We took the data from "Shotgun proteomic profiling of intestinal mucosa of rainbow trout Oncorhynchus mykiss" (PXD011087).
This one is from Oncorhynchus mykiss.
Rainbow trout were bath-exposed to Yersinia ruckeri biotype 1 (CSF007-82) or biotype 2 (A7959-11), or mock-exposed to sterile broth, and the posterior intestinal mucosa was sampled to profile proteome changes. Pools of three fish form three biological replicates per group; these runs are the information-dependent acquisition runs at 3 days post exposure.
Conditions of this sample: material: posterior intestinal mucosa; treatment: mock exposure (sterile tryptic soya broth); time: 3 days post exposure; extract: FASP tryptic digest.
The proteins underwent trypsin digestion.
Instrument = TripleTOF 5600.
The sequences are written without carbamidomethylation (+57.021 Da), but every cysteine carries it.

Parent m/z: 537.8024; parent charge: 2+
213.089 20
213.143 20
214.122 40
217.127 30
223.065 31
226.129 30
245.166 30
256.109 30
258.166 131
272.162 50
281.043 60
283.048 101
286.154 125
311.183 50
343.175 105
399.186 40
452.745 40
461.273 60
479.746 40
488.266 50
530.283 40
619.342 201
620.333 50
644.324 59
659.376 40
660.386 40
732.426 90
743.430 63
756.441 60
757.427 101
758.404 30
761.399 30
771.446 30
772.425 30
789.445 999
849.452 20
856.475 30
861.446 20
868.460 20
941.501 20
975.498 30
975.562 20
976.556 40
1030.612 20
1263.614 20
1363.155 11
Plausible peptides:
- VWGLSASNLK (99%)
PTMs: none
Calculated monoisotopic mass: 1073.5869 Da
Precursor mass error: +3.1 ppm
Bonds covered: 5 of 9
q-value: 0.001
Residues whose order the peaks leave open: S5-A6, S7-K10
Peak annotations:
  461.273 y4
  619.342 y6
  732.426 y7
  789.445 y8
  488.266 y9++
  286.154 b2
  343.175 b3
  771.446 y8-H2O
  772.425 y8-NH3
  479.746 y9-NH3++
  272.162 internal-LSA